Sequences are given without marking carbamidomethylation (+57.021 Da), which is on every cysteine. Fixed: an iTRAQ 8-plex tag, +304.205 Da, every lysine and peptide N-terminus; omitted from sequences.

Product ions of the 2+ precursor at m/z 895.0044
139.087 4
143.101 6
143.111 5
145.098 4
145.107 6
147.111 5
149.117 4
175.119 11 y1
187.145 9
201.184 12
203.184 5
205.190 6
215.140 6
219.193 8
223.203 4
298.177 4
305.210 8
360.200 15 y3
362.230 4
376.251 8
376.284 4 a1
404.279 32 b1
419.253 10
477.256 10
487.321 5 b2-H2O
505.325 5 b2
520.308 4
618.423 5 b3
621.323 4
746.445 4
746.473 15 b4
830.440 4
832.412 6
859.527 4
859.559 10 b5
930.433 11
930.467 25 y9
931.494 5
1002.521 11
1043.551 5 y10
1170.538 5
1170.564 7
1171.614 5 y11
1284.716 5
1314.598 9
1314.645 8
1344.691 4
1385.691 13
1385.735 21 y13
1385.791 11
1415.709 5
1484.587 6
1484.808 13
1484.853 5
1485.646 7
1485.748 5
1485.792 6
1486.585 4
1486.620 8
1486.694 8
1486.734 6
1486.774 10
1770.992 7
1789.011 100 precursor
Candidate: VTLQIPASSLDANR - almost certain, 99%
Modifications: only the fixed ones; Theoretical neutral mass: 1788.0048 Da; Error: -5.9 ppm; Cleavages seen: 7 of 13; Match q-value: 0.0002; Source protein: Kinesin family member 13B (KIF13B, A0ABI7YWQ4); Protein's organism: Felis catus

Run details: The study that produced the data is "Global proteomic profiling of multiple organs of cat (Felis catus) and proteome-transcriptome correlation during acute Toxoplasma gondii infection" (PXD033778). Origin (species): Felis catus. Sample conditions: time: 7 days post-infection. Proteins were cut into peptides with trypsin. Instrument = TripleTOF 5600.